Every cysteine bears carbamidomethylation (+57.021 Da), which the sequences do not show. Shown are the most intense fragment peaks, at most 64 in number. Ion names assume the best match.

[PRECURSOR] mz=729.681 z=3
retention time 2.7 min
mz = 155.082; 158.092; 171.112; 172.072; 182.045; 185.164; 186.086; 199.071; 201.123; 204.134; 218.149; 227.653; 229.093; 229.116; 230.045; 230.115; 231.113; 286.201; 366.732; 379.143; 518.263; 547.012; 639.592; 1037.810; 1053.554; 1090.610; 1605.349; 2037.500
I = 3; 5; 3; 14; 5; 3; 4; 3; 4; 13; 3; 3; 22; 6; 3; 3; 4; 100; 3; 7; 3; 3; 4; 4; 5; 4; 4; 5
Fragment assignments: 172.072 b2, 201.123 y2-NH3, 218.149 y2, 229.093 b3, 379.143 internal CAF, 1053.554 y9
Proposed sequence: NGGVCAFIDAEHALDVHYAK
Posterior probability: 0.90
Modified residues: only the fixed ones | Formula: C96H143N27O30S | Intensity explained: 23% | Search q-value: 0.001 | Protein match: Protein RecA (recA, P42445) | Neutral mass: 2186.021 Da | Order not shown by the fragments: N1-G2, V4-E11, H12-Y18, A19-K20

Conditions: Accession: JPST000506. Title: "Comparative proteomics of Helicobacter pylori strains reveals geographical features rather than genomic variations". Recorded for this sample: organism: Helicobacter pylori. Proteins were digested with trypsin.